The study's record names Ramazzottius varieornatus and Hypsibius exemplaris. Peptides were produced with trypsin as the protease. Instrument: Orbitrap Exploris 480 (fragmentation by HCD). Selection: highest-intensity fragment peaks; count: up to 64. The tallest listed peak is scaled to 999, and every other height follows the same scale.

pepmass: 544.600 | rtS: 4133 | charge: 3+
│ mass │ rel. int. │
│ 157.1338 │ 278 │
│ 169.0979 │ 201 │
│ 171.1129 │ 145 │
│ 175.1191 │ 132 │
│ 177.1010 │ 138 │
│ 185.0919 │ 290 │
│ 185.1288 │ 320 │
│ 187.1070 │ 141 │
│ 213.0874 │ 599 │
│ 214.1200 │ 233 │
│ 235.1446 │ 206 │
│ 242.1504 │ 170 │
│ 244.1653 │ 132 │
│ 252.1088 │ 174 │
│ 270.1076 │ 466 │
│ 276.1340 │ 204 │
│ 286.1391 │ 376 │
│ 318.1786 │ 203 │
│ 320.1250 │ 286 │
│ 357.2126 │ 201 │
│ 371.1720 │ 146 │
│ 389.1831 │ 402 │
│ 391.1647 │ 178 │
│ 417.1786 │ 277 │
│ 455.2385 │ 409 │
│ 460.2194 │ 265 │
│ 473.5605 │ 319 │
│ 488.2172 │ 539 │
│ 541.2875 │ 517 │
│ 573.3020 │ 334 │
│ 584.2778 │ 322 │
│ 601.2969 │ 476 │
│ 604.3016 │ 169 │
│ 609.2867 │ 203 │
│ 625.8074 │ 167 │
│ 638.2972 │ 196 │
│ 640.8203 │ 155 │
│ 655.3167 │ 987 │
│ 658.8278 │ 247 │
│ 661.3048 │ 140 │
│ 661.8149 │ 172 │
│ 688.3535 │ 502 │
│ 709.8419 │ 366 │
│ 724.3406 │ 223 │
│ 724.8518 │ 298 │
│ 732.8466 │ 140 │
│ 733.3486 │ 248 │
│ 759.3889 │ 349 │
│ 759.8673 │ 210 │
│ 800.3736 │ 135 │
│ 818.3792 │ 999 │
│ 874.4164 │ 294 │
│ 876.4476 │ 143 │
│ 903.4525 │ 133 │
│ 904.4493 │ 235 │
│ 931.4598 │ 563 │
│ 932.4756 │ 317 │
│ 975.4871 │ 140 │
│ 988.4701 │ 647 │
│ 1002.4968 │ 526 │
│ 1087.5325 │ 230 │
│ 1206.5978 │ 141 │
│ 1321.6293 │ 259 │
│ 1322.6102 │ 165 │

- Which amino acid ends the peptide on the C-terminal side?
  Lysine, symbol K.

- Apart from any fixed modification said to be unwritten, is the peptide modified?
  No, nothing to report.

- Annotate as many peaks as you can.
  - y3 +NGK, 318.1786
- y4 +H, 455.2385
- y5 +E, 584.2778
- y6 +A, 655.3167
- y7 +Y, 818.3792
- y8 +L, 931.4598
- y9 +A, 1002.4968
- y11 +GF, 1206.5978
- y12 +D, 1321.6293
- y12^2+, 661.3048
- y13^2+ +P, 709.8419
- y13^3+, 473.5605
- b3 +GGV, 214.1200
- y2-17, 187.1070
- y6-17, 638.2972
- y7-18, 800.3736
- int(PDG), 270.1076
- int(GFA), 276.1340
- int(DGF), 320.1250
- int(DGFA), 391.1647
- int(PDGF), 417.1786
- int(PDGFA), 488.2172
- int(PDGFAL), 601.2969

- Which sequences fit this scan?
  GGVPDGFALYAEHNGK
Conf.: 0.99